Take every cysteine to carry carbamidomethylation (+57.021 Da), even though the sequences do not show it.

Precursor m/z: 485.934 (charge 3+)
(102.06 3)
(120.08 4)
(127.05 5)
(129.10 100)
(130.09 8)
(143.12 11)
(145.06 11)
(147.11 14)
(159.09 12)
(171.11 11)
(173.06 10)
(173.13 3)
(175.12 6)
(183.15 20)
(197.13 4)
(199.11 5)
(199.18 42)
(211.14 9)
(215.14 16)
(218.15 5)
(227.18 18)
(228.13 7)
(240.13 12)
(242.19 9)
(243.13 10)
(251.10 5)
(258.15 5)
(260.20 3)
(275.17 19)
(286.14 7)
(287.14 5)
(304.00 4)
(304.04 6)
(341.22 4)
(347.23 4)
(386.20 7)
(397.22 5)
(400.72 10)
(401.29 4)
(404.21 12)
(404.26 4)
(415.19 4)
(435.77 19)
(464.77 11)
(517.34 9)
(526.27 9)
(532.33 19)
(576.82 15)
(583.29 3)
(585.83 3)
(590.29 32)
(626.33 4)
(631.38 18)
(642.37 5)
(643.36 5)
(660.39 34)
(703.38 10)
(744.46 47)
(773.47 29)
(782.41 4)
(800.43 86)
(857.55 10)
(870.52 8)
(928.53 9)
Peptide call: DGLELKPIWEGAK - confident, 99%
Calculated mass: 1454.7769 Da | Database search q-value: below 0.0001 | Observed mass: 1454.780 Da | Stretches of unproven order: D1-G2
Peak identities: [(102.06, "immonium E"), (129.10, "y1-H2O"), (130.09, "y1-NH3"), (145.06, "a2"), (147.11, "y1"), (159.09, "immonium W"), (173.06, "b2"), (218.15, "y2"), (258.15, "a3"), (275.17, "y3"), (286.14, "b3"), (287.14, "y5-NH3^2+"), (386.20, "y4-H2O"), (397.22, "int PIW"), (400.72, "y7^2+"), (404.21, "y4"), (415.19, "b4"), (464.77, "y8^2+"), (526.27, "int PIWE"), (576.82, "y10-H2O^2+"), (583.29, "int PIWEG"), (585.83, "y10^2+"), (590.29, "y5"), (642.37, "y11^2+"), (703.38, "y6"), (782.41, "y7-H2O"), (800.43, "y7"), (928.53, "y8")]
Further peaks fit a co-eluting peptide: TPLQMLLR (2+, m/z 486.29): y1 175.12, b2 199.11, y3 401.29, y4 532.33, y5 660.39, y6 773.47, y7 870.52

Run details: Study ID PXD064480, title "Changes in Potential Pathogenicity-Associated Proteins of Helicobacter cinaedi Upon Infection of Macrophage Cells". The origin of the sample is Helicobacter cinaedi CCUG 18818 = ATCC BAA-847. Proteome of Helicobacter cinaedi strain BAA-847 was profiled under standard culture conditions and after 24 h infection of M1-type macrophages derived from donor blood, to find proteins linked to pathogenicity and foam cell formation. Conditions of this sample: strain: ATCC BAA-847. The protease here was trypsin. Analysis was carried out on Q Exactive HF.